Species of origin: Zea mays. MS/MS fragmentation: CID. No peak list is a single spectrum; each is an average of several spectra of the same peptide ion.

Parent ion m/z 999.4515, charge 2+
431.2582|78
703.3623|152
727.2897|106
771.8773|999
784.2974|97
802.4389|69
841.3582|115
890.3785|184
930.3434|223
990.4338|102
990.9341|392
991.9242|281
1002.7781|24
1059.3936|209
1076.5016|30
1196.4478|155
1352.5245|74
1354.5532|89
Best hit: FAVLNTGVHEC[Carbamidomethyl]QSC[Carbamidomethyl]GYR
Certainty: 99%
Alternatives: none close
Modifications: carbamidomethylation on C11 and carbamidomethylation on C14; Elemental formula: C84H128N26O27S2; Monoisotopic mass: 1996.8884 Da; Intensity explained: 54%; Bonds covered: 8 of 16; Residues whose order the peaks leave open: F1-A2, V3-L4, C11-R17
Fragment assignments:
| m/z | ion |
|---|---|
| 990.9341 | prec-NH3 2+ |
| 930.3434 | y7 |
| 1059.3936 | y8 |
| 890.3785 | y15 2+ |
| 1196.4478 | y9 |
| 703.3623 | b7 |
| 727.2897 | y12 2+ |
| 990.4338 | prec-H2O 2+ |
| 784.2974 | y13 2+ |
| 431.2582 | b4 |
| 1352.5245 | y11 |
| 802.4389 | b8 |